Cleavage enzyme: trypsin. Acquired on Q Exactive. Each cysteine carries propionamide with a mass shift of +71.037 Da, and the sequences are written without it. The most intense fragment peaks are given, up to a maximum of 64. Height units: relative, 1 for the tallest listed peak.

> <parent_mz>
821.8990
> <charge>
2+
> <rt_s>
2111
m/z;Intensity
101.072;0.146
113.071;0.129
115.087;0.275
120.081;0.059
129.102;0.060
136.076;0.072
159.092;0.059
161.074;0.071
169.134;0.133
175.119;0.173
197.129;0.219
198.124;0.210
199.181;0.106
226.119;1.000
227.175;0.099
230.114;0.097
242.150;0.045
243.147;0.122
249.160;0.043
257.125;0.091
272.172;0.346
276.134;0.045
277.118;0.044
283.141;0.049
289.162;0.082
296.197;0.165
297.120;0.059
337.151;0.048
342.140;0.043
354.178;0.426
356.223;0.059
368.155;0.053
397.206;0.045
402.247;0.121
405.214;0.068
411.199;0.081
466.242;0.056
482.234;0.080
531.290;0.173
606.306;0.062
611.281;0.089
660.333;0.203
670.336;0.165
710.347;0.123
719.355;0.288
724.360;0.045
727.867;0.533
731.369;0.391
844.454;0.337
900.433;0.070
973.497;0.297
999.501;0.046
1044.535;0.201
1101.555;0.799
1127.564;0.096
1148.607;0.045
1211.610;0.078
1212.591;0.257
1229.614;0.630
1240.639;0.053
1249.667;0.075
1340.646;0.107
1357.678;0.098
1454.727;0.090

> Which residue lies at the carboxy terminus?
Arginine (R)

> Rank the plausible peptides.
1) GMPQQGAELAEELNR - near certain

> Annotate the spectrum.
y1 (175.119), y2 (289.162), y3 (402.247), y4 (531.290), y5 (660.333), y6 (731.369), y7 (844.454), y8 (973.497), y9 (1044.535), y10 (1101.555), y11 (1229.614), y12 (1357.678), y13 (1454.727), y13^2 (727.867), y11-18 (1211.610), y11-17 (1212.591), y11-18^2 (606.306), y12-17 (1340.646), y12-18^2 (670.336), y13-17^2 (719.355), a2 (161.074), internal PQ-28 (198.124), internal PQ (226.119), internal QQ (257.125), internal PQQ (354.178), internal PQQG (411.199), internal PQQGA (482.234), internal PQQGAE (611.281), Q immonium (101.072)

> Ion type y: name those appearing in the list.
y1, y2, y3, y4, y5, y6, y7, y8, y9, y10, y11, y12 and y13.